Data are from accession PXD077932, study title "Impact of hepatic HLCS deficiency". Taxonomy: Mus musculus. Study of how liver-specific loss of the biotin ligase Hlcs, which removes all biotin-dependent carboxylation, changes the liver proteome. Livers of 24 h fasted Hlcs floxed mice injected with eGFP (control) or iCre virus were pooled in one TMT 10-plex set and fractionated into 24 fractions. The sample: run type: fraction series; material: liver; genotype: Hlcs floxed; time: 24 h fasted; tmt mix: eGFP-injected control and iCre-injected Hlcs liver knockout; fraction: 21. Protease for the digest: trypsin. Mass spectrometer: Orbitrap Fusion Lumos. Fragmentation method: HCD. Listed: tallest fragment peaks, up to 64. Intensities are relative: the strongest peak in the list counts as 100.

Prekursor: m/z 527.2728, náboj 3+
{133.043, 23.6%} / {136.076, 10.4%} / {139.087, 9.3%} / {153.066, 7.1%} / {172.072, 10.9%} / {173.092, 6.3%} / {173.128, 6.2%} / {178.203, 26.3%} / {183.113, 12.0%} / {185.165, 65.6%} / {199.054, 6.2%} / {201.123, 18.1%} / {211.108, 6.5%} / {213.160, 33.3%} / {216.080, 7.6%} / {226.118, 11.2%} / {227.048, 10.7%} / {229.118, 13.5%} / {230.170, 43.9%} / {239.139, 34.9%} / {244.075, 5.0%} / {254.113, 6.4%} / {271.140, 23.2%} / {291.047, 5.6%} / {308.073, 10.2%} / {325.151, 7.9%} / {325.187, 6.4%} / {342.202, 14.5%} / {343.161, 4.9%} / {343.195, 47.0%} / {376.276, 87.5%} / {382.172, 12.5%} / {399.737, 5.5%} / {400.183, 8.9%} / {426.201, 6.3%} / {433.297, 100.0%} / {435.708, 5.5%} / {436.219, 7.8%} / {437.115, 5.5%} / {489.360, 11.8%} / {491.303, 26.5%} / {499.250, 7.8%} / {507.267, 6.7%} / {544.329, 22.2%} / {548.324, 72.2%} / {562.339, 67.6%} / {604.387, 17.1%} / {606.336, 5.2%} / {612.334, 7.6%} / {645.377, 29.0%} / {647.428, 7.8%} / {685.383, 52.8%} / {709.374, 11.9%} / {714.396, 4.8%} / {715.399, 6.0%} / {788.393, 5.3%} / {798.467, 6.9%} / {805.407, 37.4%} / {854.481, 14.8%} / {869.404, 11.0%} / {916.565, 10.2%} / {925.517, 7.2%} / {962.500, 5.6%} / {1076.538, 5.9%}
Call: IVEVNGVC(cam)M(ox)EGK(tmt) (prob. 99%)
PTMs: carbamidomethylation on C8, oxidation on M9 and a TMT 6/10/11-plex tag on K12 | Calculated mass: 1578.7949 Da | Precursor mass error: +1.1 ppm | Explained intensity: 51% | Bonds covered: 8 of 11 | Protein: Na(+)/H(+) exchange regulatory cofactor NHE-RF1 (Nherf1, P70441) | Residues whose order the peaks leave open: I1-V2, V4-G6
Ion assignments:
y1 376.276
y2 433.297
y3 562.339
y4 709.374
y5 869.404
b2 213.160
b3 342.202
b6 612.334
y3-H2O 544.329
y4-CH4SO 645.377
y5-CH4SO 805.407
y5-H2O++ 426.201
a2 185.165
int. VNG 271.140
int. EVN-H2O 325.151
int. EVN 343.161
int. EVNG 400.183
int. C(cam)M(ox)E 437.115
immonium C(cam) 133.043
tag ion 230.170